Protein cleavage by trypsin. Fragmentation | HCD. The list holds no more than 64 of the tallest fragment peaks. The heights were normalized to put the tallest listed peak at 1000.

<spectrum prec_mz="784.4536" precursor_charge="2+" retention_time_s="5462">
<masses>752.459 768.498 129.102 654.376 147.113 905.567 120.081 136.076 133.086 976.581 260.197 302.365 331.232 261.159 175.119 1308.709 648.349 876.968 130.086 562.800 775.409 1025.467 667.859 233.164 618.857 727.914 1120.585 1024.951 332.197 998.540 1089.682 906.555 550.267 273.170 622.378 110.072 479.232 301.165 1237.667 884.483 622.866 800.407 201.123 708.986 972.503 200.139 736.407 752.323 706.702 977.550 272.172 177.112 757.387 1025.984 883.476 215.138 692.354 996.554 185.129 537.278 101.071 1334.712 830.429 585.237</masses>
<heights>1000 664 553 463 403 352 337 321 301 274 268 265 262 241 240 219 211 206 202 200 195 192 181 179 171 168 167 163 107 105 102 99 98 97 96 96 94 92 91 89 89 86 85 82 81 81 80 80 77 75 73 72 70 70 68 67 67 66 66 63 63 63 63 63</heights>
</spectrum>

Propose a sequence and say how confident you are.
LFAM[Oxidation]LAHPNIIALK
Confidence in the match: firm
Other possibilities: none

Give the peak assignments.
immonium H 110.072; immonium F 120.081; y1-18 129.102; y1-17 130.086; y1 147.113; internal LA 185.129; a2 233.164; y2 260.197; b2 261.159; y3 331.232; b3 332.197; b4 479.232; b10^2 562.800; y11^2 618.857; y12-64^2 622.378; y12^2 654.376; y13^2 727.914; p-64^2 752.459; y7 768.498; b7 800.407; y8 905.567; y9 976.581; y10 1089.682; b11 1237.667; b12 1308.709

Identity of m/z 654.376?
The peak at m/z 654.376 comes from y12^2, that is, the last 12 residues (AMLAHPNIIALK), charge 2+.

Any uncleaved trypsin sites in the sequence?
It has none.

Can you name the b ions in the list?
b2, b3, b4, b7, b10, b11 and b12.

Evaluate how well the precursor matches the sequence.
Error in ppm: -1.9 (calculated m/z 784.4551).